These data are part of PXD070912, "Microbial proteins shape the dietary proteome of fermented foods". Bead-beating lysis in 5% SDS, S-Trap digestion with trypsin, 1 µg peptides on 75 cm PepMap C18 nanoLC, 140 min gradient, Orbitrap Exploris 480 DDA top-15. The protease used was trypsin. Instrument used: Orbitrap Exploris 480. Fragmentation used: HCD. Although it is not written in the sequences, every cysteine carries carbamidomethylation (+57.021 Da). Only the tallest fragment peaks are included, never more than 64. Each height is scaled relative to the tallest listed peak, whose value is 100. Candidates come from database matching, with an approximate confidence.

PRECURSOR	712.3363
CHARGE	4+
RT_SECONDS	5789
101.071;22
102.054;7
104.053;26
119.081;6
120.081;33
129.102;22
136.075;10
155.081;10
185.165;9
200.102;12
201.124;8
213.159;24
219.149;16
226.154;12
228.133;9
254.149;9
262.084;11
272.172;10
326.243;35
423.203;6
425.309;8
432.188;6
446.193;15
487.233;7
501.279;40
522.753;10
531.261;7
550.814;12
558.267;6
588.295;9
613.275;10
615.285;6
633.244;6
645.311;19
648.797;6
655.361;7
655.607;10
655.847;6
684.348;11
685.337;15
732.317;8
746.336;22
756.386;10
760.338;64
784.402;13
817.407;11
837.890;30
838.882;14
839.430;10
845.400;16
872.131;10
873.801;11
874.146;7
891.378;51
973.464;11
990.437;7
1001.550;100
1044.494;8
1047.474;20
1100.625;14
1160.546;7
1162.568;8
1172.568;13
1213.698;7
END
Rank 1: ISGEDLMVQAQPGVTCLGVMN[Deamidated]GGMQPR, probability 0.99
Mods: deamidation on N21; Chemical formula: C117H196N34O40S4; Calculated mass: 2845.3231 Da; Precursor mass error: -2.5 ppm; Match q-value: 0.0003
Explained peaks:
mz,ion
272.172,y2+
531.261,y4+
588.295,y5+
645.311,y6+
760.338,y7+
891.378,y8+
446.193,y8++
990.437,y9+
1047.474,y10+
1160.546,y11+
837.890,y16++
201.124,b2+
746.336,b7+
845.400,b8+
973.464,b9+
1044.494,b10+
1172.568,b11+
817.407,a8+
254.149,int PGV
432.188,int TCLG
101.071,immonium Q
102.054,immonium E
104.053,immonium M